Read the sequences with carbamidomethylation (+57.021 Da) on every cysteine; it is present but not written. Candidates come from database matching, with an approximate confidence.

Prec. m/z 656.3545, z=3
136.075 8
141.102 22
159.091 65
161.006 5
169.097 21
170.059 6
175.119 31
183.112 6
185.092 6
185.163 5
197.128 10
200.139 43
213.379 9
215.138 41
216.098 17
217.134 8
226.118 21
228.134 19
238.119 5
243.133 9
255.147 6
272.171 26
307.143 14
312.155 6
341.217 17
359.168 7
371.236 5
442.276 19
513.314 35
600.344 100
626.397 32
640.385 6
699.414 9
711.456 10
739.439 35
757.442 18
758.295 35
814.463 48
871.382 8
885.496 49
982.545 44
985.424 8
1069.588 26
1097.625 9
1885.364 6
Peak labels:
159.09: immonium W
175.12: y1+
200.14: a2+
228.13: b2+
341.22: b3+
600.34: y5+
699.41: y6+
885.50: y7+
Candidates: {"NLLANAAQSQAWVPSIQR": "very likely, 90%"}
Cleavages seen: 6 of 17
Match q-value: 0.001
Neutral mass: 1966.042 Da
Order taken from the database: N1-L2, A4-A11, P14-Q17

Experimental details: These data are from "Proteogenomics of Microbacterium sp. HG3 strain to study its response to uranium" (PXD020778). Sample organism: Microbacterium sp. Experimental condition: strain: HG3. Proteins were subjected to digestion with trypsin. Spectra were acquired on Q Exactive HF.